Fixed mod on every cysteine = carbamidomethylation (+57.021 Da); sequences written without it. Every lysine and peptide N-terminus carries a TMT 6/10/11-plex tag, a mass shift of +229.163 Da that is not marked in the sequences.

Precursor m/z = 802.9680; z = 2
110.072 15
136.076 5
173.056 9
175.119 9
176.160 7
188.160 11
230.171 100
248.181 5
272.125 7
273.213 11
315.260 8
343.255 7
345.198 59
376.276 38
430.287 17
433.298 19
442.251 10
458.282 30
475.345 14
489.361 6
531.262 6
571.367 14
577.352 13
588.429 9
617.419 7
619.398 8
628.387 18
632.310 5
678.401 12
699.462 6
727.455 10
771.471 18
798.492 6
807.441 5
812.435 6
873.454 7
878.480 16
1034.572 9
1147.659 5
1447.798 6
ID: DIIGVAETGSGK, 99%
Elemental formula: C64[13C]8H123N15[15N]2O23
Monoisotopic mass: 1603.9187 Da
Precursor mass error: +1.7 ppm
Share of listed intensity explained: 66%
Bonds covered: 10 of 11
Protein match: Probable ATP-dependent RNA helicase DDX23 (Ddx23, D3Z0M9)
Residues: 429-440
Order not shown by the fragments: G9-S10
Identified fragments: 230.171: whole tag, 345.198: b1, 376.276: y1, 430.287: a2, 433.298: y2, 458.282: b2, 571.367: b3, 577.352: y4, 628.387: b4, 678.401: y5, 699.462: a5, 727.455: b5, 798.492: b6, 807.441: y6, 878.480: y7, 1034.572: y9, 1147.659: y10

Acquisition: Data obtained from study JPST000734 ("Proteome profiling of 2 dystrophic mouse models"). The sample under study is from Mus musculus. Sample details: strain: C57BL/6 background; material: tibialis anterior muscle; health: mixed: healthy and Duchenne muscular dystrophy models; time: 16 weeks of age; multiplexed genotypes: wild type, mdx, mdx52 (3 mice each); fraction: IEF fraction 34. The protease used was trypsin. Fragmentation by HCD; spectra measured on Q Exactive.